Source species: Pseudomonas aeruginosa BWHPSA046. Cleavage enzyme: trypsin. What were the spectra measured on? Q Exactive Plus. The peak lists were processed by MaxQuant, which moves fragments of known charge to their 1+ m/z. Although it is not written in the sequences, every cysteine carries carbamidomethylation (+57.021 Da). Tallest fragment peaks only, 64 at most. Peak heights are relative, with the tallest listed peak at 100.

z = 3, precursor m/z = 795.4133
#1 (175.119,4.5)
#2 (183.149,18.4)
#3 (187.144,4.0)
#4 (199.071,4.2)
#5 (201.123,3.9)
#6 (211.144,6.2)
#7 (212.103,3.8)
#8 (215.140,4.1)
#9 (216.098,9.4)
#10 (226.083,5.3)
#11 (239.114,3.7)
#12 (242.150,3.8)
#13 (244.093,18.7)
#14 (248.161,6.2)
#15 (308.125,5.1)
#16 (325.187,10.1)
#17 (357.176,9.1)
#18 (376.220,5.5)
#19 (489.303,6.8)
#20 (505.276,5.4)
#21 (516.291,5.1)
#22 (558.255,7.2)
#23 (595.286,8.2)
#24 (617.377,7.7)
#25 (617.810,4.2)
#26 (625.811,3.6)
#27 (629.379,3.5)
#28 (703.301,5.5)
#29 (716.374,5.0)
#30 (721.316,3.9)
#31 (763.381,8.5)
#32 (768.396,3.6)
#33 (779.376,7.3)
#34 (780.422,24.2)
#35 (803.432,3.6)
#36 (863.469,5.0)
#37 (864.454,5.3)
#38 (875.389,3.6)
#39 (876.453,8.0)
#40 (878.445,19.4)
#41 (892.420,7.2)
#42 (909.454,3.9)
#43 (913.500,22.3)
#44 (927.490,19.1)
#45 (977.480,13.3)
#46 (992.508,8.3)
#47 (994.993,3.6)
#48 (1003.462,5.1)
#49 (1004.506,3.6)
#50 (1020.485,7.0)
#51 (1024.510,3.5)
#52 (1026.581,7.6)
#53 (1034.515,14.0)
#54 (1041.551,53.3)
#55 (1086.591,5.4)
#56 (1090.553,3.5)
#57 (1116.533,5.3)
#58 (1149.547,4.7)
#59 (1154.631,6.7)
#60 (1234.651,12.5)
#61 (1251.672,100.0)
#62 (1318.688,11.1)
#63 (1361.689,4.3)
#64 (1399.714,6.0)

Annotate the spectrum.
y10 1251.672, y8 1041.551, y6 780.422, y7 927.490, b2 244.093, int. LP-CO 183.149, y10-NH3 1234.651, int. PIN 325.187, a2 216.098, b3 357.176, int. PINFYQ 763.381, b7 892.420, b5 558.255, b8 1020.485, y4 489.303, y9 1154.631, y2 248.161, int. LP 211.144, b6-H2O 703.301, y3 376.220, b9-NH3 1116.533, b2-H2O 226.083, b8-NH3 1003.462, b6 721.316, int. QL 242.150, b7-NH3 875.389, y8-NH3 1024.510

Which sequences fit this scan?
1. NELNSYK(carb)QLPINFYQIQTK (confidence 0.90)

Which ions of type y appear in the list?
y2, y3, y4, y6, y7, y8, y9 and y10.

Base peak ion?
That peak, m/z 1251.672, is y10: the last 10 residues (PINFYQIQTK), charge 1+.

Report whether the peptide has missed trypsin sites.
No.

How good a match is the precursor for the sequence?
Error in ppm: +0.4 (calculated m/z 795.4130).